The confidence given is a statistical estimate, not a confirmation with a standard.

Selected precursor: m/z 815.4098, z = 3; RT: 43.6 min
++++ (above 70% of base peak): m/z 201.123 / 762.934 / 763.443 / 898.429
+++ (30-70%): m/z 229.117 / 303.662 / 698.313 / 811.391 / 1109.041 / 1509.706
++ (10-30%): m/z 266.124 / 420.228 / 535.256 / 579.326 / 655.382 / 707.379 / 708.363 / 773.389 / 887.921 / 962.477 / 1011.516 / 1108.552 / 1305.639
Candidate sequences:
  VEGGLTIHQPSGEQLSIYDAAMK	very likely, 90%
Calculated mass: 2443.2053 Da | Mass error: +0.9 ppm | Matched intensity: 59% | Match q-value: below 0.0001 | Precursor neutral mass: 2443.208 Da | Residues the ladder does not order: V1-E2, G3-I7, H8-Q9, P10-E13, A20-K23
Matched peaks:
420.228: y4
535.256: y5
698.313: y6
811.391: y7
898.429: y8
1011.516: y9
1509.706: y14
887.921: y16^2
1108.552: y21^2
229.117: b2
1305.639: b13
201.123: a2
266.124: HQ internal

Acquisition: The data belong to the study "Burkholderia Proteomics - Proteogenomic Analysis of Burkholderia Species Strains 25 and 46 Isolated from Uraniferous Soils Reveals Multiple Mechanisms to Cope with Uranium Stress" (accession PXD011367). Organism(s): Burkholderia sp. H5.7(2011). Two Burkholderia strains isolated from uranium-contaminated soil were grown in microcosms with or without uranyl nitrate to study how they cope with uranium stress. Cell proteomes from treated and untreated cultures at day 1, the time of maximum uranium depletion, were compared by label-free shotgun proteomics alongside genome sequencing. Sample conditions: strain: SRS-46; genome: SAMN08567954; material: cells; treatment: untreated (no uranium); dose: 0 µM uranium; time: 1 day; medium: 4 M medium with 0.04% yeast extract. Cleavage enzyme: trypsin. Instrument | Q Exactive.